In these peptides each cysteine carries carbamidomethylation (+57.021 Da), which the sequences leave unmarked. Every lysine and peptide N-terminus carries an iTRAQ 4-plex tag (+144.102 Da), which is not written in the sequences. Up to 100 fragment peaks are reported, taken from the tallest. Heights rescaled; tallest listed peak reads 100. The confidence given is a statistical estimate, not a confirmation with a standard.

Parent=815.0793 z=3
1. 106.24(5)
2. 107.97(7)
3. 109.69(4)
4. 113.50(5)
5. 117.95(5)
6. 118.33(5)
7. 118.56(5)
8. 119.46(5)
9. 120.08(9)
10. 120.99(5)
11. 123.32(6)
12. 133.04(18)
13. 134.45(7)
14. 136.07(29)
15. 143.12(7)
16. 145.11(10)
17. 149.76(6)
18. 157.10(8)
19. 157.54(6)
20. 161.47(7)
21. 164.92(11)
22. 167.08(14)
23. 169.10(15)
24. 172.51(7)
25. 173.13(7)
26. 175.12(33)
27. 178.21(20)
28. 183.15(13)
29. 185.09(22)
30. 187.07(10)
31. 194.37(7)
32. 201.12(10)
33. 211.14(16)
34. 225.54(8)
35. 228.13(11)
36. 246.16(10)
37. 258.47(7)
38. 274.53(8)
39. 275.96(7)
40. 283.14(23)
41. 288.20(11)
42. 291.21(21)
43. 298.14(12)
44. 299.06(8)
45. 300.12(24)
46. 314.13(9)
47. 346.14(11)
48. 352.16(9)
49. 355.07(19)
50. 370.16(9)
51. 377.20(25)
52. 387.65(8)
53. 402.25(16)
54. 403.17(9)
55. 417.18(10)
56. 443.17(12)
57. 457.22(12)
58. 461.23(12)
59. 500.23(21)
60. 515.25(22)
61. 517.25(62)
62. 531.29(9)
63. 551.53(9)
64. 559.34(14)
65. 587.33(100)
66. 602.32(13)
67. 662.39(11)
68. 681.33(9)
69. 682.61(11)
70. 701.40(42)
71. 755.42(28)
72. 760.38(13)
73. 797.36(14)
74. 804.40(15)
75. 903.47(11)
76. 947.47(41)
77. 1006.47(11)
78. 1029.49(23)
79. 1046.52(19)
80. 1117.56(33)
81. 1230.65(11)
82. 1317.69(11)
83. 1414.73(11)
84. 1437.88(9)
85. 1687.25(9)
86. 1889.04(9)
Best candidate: TMPLPANCPSIAVMDVAENIR (confidence 0.99)
Modifications: only the fixed ones; Chemical formula: C101[13C]3H175N28[15N]O32S3; Monoisotopic mass: 2442.2191 Da; Mass error: -1.2 ppm; Backbone bonds with an ion: 16 of 20; Protein match: Cilia- and flagella-associated protein 69 (Cfap69, Q8BH53); Species: Mus musculus; Measured neutral mass: 2442.216 Da
Fragment annotation:
| m/z | ion |
|---|---|
| 133.04 | C(cam) immonium |
| 145.11 | whole tag |
| 175.12 | y1 |
| 246.16 | b1 |
| 283.14 | int PAN |
| 288.20 | y2 |
| 346.14 | int VMD |
| 377.20 | b2 |
| 402.25 | y3 |
| 417.18 | int AVMD |
| 443.17 | int PANC |
| 515.25 | y9-NH3++ |
| 531.29 | y4 |
| 559.34 | a4 |
| 587.33 | b4 |
| 602.32 | y5 |
| 701.40 | y6 |
| 755.42 | b6 |
| 947.47 | y8 |
| 1029.49 | b8 |
| 1046.52 | y9 |
| 1117.56 | y10 |
| 1230.65 | y11 |
| 1317.69 | y12 |
| 1414.73 | y13 |

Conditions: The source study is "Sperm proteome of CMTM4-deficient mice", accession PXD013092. The sample was obtained from Mus musculus. Recorded for this sample: material: sperm; itraq mix: Cmtm4 knockout and wild type. Protease: trypsin. Spectrometer: Q Exactive.